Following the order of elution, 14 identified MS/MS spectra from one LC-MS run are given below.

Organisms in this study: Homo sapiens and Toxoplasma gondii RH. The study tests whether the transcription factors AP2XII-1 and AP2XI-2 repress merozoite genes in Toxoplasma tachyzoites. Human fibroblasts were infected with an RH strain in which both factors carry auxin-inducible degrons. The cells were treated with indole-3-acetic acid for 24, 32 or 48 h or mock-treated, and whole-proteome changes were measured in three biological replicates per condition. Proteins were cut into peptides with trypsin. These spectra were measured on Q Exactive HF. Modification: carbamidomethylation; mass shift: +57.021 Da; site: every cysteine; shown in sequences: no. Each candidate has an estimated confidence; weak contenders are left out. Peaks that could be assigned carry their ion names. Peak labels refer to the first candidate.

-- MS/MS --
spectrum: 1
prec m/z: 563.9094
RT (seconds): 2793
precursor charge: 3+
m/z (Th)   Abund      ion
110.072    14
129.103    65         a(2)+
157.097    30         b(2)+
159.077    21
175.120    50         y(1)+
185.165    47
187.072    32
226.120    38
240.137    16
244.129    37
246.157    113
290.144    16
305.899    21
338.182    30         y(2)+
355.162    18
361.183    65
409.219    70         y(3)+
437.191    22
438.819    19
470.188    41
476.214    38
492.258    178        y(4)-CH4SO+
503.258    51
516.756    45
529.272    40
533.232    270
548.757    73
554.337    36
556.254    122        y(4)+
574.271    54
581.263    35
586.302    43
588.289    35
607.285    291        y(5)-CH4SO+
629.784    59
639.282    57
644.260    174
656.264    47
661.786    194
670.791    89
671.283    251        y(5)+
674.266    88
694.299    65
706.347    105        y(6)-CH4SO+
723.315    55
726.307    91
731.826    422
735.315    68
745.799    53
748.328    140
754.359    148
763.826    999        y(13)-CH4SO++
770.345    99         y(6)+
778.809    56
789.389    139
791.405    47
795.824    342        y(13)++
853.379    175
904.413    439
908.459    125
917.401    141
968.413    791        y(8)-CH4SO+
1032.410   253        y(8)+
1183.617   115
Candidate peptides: {"VGEEDKDM(ox)VDM(ox)AYR": 0.99}

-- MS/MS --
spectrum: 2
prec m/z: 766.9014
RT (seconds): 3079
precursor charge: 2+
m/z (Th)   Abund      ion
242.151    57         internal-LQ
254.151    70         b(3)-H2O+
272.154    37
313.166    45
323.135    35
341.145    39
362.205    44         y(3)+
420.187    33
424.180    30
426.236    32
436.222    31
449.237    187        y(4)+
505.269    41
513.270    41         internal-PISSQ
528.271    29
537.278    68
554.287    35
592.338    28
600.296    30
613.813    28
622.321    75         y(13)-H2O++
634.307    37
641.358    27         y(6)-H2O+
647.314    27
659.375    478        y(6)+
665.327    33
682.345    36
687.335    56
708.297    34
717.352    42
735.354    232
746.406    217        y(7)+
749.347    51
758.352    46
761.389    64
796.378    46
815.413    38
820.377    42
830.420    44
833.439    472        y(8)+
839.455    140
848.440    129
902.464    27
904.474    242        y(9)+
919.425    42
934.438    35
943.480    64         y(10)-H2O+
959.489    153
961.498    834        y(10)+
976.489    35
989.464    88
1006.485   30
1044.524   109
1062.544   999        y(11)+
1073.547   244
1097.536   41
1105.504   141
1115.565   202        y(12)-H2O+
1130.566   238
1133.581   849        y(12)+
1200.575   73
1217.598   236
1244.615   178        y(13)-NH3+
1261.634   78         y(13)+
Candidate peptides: {"GTLQATGASSPISSQK": 0.99}

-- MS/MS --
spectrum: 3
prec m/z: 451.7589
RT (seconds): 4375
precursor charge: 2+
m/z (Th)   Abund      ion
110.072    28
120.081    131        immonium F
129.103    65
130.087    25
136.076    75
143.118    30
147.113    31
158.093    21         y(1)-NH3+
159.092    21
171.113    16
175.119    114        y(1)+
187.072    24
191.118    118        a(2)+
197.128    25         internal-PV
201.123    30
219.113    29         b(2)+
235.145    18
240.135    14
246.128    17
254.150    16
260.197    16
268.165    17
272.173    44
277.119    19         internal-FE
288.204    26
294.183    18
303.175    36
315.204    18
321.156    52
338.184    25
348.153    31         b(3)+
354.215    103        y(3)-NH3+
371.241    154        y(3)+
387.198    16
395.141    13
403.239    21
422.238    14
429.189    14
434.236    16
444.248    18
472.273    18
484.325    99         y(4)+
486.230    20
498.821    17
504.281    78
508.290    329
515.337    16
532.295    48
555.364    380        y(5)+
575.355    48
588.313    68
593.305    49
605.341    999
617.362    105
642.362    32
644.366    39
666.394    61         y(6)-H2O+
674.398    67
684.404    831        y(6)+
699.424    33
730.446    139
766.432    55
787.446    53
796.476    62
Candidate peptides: {"AFEALPVR": 0.99}

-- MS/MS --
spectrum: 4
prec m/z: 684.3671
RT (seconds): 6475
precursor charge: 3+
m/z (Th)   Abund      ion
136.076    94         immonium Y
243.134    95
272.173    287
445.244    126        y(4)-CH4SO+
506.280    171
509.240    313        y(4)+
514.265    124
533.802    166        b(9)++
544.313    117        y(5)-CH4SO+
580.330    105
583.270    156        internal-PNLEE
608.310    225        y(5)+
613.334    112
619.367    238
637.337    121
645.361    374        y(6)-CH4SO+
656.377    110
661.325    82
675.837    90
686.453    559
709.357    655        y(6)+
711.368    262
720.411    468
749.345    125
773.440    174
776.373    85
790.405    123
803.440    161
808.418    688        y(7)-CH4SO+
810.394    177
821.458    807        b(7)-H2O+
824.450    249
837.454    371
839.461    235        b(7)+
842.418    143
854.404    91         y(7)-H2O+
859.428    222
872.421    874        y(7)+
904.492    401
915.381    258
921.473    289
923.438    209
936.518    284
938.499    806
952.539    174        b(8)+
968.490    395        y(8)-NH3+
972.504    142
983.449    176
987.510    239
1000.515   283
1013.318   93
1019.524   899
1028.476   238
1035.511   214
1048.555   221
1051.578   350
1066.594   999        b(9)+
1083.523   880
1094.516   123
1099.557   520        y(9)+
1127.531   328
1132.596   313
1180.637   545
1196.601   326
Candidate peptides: {"KKPNLEELNIYTVTM(ox)NK": 0.90}
Likely also present: VALDM(ox)TTLTVMR, charge 2, m/z 683.86; its peaks: 506.280 = y(4)+, 619.367 = y(5)+, 720.411 = y(6)+, 1083.523 = y(9)+, 1196.601 = y(10)+

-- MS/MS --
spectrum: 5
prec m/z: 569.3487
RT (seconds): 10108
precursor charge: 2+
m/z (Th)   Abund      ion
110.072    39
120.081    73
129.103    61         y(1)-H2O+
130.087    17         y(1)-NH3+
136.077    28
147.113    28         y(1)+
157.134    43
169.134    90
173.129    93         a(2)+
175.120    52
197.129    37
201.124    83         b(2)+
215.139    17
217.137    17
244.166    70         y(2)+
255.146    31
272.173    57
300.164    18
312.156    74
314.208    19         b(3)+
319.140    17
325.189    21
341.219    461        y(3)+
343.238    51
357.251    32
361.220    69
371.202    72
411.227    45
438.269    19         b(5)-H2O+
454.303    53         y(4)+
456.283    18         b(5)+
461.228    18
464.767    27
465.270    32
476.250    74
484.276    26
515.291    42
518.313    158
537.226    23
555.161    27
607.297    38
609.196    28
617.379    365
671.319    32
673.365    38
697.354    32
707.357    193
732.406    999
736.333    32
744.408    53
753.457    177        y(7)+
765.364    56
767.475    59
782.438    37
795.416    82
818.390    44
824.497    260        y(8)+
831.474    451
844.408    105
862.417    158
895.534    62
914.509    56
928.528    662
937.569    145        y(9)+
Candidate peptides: {"SLIAALDIPPK": 0.99}

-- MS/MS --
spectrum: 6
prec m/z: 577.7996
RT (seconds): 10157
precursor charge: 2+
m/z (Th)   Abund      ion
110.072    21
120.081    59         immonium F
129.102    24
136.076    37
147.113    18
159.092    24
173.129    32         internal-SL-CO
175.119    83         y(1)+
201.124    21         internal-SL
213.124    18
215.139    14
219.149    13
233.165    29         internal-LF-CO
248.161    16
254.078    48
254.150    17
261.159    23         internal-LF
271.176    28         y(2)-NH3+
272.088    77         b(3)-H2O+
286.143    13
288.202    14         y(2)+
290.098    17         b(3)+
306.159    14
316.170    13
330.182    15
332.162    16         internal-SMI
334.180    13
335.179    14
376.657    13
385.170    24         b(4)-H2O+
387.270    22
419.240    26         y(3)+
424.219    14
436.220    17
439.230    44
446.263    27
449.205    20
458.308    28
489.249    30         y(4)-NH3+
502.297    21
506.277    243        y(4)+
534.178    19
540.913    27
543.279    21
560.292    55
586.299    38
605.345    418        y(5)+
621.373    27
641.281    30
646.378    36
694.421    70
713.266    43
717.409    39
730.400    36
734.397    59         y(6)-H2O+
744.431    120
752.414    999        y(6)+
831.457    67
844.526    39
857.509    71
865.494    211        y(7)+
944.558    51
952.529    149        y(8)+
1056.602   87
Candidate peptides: {"DSSLFVSMIR": 0.99}

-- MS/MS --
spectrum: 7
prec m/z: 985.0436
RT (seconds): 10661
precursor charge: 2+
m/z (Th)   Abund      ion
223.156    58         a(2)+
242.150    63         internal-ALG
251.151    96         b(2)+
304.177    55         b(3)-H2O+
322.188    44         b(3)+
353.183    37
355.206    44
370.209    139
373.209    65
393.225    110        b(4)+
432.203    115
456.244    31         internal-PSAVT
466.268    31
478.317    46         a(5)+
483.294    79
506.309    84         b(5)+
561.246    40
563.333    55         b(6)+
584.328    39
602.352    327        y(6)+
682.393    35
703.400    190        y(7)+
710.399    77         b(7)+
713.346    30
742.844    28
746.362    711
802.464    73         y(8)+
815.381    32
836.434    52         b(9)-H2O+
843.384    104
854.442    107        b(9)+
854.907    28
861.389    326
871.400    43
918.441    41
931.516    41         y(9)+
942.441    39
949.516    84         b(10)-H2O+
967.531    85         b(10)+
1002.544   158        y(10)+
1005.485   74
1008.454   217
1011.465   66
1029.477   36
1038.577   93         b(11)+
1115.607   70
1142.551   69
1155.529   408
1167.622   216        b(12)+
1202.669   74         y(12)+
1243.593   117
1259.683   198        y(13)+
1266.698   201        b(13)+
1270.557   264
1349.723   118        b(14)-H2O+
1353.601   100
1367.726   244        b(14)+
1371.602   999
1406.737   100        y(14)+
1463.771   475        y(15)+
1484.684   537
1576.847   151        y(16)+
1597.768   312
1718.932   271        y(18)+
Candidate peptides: {"HLAALGFGSIAEVTPSAVTK": 0.99}
Likely also present: EKDHVEGFSPEVAWVTHYGDSPLPEK, charge 3, m/z 985.14; its peaks: 373.209 = y(3)+, 1005.485 = y(9)+, 1142.551 = y(10)+, 1243.593 = y(11)+

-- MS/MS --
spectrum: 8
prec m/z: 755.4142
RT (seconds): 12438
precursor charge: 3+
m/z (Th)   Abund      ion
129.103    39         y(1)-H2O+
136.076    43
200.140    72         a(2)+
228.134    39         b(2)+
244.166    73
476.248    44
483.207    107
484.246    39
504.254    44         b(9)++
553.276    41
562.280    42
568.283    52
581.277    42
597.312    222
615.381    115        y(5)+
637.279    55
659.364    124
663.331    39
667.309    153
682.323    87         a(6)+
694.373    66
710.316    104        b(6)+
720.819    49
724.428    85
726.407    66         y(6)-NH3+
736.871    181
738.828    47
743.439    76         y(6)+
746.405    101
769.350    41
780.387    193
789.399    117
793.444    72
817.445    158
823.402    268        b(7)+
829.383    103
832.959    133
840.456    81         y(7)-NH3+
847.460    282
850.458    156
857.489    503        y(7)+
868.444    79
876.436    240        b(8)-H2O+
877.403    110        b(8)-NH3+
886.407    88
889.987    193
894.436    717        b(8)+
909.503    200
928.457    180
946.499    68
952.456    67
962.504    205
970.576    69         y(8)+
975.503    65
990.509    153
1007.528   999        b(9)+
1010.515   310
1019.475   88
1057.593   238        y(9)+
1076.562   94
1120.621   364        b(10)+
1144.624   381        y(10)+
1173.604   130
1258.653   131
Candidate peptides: {"NLSEEHIAILSSLNQNQLLK": 0.99}

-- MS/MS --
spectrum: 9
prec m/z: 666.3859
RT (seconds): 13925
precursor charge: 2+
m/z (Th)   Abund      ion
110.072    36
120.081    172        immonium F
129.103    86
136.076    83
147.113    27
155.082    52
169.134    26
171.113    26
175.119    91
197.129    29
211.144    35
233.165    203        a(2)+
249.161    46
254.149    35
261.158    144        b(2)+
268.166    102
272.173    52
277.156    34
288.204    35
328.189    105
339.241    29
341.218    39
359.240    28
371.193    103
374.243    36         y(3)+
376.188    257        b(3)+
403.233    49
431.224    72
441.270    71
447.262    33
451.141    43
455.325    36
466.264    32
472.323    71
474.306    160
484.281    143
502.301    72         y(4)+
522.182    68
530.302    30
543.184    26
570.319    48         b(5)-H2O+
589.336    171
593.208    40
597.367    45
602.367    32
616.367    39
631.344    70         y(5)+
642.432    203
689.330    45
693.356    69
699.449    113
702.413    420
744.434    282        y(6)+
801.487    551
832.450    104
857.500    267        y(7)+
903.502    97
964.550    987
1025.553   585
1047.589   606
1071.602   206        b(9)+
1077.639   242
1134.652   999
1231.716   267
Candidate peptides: {"FLDVLLEQLKN": 0.99}
Likely also present: VPGLYVIDSIVR, charge 2, m/z 665.89; its peaks: 175.119 = y(1)+, 197.129 = b(2)+, 254.149 = b(3)+, 474.306 = y(4)+, 530.302 = b(5)+, 589.336 = y(5)+, 702.413 = y(6)+, 801.487 = y(7)+, 964.550 = y(8)+, 1077.639 = y(9)+, 1134.652 = y(10)+, 1231.716 = y(11)+

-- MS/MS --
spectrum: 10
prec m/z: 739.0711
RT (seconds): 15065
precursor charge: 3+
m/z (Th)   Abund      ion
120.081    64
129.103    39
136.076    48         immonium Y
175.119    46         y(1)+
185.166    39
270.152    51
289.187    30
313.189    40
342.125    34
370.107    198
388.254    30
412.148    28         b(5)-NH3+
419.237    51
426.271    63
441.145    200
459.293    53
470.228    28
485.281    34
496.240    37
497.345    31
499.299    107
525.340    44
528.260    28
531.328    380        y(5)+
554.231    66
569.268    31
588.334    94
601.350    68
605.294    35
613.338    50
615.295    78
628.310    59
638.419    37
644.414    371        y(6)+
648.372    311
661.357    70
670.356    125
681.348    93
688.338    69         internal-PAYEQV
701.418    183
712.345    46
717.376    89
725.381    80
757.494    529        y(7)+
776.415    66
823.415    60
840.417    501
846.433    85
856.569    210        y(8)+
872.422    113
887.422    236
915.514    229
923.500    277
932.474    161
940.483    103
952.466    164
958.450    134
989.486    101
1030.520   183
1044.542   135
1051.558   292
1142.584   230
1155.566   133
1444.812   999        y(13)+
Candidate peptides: {"GQGGEITKPAYEQVLLGVLSR": 0.85, "anything else": 0.15}
Likely also present: VLVNVLTSDQTEDVLEAVAAK, charge 3, m/z 738.73; its peaks: 289.187 = y(3)+, 388.254 = y(4)+, 426.271 = b(4)+, 459.293 = y(5)+, 525.340 = b(5)+, 588.334 = y(6)+, 701.418 = y(7)+, 915.514 = y(9)+

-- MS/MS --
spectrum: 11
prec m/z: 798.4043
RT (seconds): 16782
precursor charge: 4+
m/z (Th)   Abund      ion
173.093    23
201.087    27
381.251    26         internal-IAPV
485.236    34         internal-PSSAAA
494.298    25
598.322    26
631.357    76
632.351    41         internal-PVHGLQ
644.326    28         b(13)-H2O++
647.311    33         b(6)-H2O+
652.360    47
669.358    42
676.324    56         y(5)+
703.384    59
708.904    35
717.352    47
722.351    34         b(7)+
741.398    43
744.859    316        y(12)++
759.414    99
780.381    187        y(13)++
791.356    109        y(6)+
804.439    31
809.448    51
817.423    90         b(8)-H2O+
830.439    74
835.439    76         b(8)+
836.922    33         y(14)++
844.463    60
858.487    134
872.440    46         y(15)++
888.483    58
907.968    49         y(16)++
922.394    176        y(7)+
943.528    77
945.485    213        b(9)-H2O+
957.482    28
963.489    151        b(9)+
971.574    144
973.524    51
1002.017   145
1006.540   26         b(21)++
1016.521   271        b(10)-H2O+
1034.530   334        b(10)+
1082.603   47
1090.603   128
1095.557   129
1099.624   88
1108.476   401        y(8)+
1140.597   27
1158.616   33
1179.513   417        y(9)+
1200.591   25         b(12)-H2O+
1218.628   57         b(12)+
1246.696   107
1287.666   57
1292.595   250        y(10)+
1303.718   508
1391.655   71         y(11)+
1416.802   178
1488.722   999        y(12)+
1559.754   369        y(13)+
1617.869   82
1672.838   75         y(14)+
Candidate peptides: {"ETTPVHGLQAPSSAAAIAPVLAWMDEEDRK": 0.99}
Likely also present: AEGEGGNSAEALGFQLVQHFSLK, charge 3, m/z 797.07; its peaks: 201.087 = b(2)+, 494.298 = y(4)+, 631.357 = y(5)+, 759.414 = y(6)+, 858.487 = y(7)+, 971.574 = y(8)+, 1099.624 = y(9)+, 1246.696 = y(10)+, 1303.718 = y(11)+, 1416.802 = y(12)+

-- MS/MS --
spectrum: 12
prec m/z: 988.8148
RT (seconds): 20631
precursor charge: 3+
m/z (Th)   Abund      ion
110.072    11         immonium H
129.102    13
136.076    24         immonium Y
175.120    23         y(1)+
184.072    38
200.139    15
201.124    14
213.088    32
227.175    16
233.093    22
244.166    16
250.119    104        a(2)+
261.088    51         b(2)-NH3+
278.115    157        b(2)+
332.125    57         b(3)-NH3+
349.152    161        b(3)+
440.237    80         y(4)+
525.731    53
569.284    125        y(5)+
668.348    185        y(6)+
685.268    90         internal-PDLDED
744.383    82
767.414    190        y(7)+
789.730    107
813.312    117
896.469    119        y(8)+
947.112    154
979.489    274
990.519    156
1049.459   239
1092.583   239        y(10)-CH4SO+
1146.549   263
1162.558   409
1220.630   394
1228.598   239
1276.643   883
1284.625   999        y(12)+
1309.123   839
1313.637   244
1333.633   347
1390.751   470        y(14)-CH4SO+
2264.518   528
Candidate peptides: {"NYAPDLDEDGAVHLAVGALM(ox)EVVEAGHR": 0.90}

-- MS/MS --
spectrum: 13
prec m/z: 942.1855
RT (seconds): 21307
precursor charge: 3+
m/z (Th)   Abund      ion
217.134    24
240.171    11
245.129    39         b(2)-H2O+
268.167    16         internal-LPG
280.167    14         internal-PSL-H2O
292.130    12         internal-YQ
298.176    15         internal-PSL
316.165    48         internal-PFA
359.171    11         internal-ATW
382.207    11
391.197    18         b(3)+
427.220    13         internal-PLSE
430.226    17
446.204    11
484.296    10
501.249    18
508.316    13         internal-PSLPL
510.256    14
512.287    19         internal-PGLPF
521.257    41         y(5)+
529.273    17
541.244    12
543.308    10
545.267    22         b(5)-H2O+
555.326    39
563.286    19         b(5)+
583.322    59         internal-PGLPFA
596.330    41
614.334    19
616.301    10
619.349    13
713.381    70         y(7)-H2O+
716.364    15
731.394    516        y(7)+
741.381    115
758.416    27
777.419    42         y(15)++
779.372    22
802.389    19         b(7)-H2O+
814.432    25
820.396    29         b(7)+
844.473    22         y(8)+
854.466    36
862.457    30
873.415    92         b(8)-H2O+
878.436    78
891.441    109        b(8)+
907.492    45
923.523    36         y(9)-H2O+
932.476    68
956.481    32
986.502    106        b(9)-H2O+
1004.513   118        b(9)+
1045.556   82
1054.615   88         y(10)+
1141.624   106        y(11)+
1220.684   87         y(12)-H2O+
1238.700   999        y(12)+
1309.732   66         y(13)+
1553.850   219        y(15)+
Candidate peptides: {"VYQATWAALPGLPFAPSLPLPLSETGK": 0.99}

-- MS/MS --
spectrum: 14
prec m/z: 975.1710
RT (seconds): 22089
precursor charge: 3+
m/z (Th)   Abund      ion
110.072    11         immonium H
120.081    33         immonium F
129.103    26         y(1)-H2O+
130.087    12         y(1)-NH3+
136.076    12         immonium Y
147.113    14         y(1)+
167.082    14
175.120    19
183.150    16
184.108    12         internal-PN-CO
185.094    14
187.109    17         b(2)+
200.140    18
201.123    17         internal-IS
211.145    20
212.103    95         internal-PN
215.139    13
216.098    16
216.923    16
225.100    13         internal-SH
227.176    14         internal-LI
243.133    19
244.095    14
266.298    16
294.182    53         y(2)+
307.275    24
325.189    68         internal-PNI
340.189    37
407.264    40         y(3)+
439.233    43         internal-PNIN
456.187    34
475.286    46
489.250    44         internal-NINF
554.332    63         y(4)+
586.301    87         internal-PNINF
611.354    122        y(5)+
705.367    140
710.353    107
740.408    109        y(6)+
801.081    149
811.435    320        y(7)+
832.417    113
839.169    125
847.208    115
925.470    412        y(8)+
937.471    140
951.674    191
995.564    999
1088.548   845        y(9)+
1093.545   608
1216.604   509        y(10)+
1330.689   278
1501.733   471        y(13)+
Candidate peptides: {"VSPNINFLISHTVGDIQYNAEGFLFK": 0.90}